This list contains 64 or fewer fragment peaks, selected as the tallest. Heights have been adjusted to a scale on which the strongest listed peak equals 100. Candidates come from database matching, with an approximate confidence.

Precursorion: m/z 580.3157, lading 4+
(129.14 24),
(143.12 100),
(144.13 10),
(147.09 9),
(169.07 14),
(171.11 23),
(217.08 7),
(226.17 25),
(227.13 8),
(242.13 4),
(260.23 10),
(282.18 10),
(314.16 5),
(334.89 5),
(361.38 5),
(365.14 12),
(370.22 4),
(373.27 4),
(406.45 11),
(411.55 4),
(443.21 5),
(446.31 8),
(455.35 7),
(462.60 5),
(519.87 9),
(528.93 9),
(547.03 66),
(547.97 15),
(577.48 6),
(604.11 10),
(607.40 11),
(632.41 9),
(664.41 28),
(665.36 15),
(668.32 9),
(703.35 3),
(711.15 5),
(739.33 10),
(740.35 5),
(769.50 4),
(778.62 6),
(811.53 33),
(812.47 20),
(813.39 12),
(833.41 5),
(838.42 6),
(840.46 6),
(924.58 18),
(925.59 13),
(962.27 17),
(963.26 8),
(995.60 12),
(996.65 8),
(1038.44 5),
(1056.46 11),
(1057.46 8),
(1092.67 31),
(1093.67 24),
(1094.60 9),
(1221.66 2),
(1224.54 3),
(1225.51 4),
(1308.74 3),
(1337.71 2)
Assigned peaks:
* 129.14 = y1-H2O
* 143.12 = a2
* 147.09 = y1
* 171.11 = b2
* 242.13 = y2-H2O
* 260.23 = y2
* 373.27 = y3
* 406.45 = y7++
* 455.35 = b9++
* 547.03 = y10++
* 607.40 = y5
* 664.41 = y6
* 665.36 = y6 isotope
* 811.53 = y7
* 812.47 = y7 isotope
* 838.42 = b8
* 924.58 = y8
* 925.59 = y8 isotope
* 962.27 = y18++
* 995.60 = y9
* 996.65 = y9 isotope
* 1092.67 = y10
* 1093.67 = y10 isotope
* 1221.66 = y11
* 1308.74 = y12
Proposed peptide: GIPKPESEATSEPALFGPHILK [99%]
PTMs: none | Chemical formula: C106H168N26O32 | Error: +0.8 ppm | Intensity explained: 62% | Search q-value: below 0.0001 | Protein match: Mitochondrial fission regulator 1 (Mtfr1, Q99MB2) | Residues: 292-313 | Taxon: Mus musculus | Neutral mass: 2317.234 Da | Order not shown by the fragments: G1-I2, P3-K4, P5-E8, P18-H19

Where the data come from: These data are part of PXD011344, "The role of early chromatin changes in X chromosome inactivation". Origin (species): Mus musculus. Sample details: strain: TX1072 female embryonic stem cell line or derived clone; material: embryonic stem cell nuclear extract; extract: anti-FLAG immunoprecipitation, on-bead digest. Proteins were cut into peptides with trypsin. Instrument: Orbitrap Fusion (fragmentation by HCD). Low-resolution MS/MS; allow 0.5 m/z on fragment masses.